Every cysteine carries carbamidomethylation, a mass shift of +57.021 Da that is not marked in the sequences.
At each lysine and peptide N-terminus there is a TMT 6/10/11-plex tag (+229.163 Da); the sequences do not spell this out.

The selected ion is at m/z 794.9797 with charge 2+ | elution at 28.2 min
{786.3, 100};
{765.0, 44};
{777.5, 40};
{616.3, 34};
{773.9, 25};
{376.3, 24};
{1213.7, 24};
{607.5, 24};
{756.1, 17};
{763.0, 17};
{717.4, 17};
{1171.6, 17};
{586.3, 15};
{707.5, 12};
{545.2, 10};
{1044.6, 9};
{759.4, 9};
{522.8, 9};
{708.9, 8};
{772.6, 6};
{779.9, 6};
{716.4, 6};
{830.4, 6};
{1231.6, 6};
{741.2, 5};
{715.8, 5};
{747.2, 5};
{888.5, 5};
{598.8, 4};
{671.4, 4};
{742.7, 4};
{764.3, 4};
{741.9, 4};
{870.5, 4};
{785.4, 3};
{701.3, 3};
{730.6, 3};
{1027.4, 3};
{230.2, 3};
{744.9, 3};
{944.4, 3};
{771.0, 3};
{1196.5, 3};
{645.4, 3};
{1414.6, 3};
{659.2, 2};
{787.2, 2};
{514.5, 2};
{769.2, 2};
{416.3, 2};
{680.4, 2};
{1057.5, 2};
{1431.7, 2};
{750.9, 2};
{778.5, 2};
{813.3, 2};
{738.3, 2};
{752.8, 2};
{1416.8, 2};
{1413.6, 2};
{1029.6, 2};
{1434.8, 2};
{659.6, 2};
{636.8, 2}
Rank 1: SVERENIRK
Chance of being right: 99%
Modifications: only the fixed ones
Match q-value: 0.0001
Protein match: Protein FAM136A (Fam136a, Q9CR98)
Residues: 19-27
Organism: Mus musculus
Identified fragments:
376.3: y1
416.3: b2
522.8: y6++
545.2: b3
607.5: b8++
645.4: y3
701.3: b4
759.4: y4
786.3: parent-H2O++
830.4: b5
870.5: y5-H2O
888.5: y5
944.4: b6
1044.6: y6
1057.5: b7
1196.5: b8-NH3
1213.7: b8

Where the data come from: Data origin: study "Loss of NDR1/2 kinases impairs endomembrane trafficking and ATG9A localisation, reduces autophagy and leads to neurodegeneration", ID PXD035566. Organism of origin: Mus musculus. The study asks how loss of the kinases NDR1 and NDR2 in neurons affects brain proteostasis, endocytosis and autophagy. Hippocampi from five neuron-specific Ndr1/2 double knockout mice and five control littermates at postnatal day 20 were TMT 10-plex labelled and analysed for total proteome and phosphoproteome. Only two runs are deposited: one high-pH fraction of the total proteome acquired with two fragmentation methods. Digestion protease: trypsin. Measured on Orbitrap Eclipse (CID). Fragment m/z values are accurate only to about 0.5.